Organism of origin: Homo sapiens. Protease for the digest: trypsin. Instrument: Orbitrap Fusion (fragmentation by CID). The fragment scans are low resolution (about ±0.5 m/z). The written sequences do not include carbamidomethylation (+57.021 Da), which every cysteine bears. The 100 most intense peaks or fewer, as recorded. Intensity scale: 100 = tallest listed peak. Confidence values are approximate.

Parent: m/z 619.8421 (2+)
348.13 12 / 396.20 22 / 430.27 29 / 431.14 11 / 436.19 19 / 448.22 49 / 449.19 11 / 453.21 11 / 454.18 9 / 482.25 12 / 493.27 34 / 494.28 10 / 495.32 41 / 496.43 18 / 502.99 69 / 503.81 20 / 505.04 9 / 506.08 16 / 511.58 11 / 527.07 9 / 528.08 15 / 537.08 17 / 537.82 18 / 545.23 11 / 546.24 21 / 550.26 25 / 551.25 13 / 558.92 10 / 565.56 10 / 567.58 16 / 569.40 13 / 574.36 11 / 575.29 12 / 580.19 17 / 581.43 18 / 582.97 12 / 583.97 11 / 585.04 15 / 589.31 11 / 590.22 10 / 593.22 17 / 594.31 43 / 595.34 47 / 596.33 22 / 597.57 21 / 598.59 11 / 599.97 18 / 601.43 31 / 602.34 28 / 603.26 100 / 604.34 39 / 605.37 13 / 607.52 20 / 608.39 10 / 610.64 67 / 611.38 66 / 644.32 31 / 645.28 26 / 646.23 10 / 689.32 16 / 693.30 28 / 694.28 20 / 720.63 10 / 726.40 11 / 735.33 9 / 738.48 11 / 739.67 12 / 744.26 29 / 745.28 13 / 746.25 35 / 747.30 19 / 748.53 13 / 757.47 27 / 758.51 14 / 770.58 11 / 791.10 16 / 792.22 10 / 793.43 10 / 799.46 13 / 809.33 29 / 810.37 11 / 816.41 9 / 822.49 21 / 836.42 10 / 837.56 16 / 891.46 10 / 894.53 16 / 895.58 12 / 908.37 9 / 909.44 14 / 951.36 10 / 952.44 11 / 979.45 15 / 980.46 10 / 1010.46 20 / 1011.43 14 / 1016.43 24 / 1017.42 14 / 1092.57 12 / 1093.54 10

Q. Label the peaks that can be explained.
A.
mz,ion
430.27,y4
545.23,y5 +D
644.32,y6 +V
757.47,y7 +I
894.53,y8 +H
448.22,y8²⁺
482.25,b4
595.34,b5 +I
809.33,b7 +VD
908.37,b8 +V
979.45,b9 +A
1092.57,b10 +L
610.64,precursor-H2O²⁺
431.14,y4 M+1
596.33,b5 M+1
758.51,y7 M+1
810.37,b7 M+1
895.58,y8 M+1
980.46,b9 M+1
1093.54,b10 M+1

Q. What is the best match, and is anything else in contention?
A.
* TDQHIVDVALK, probability 99%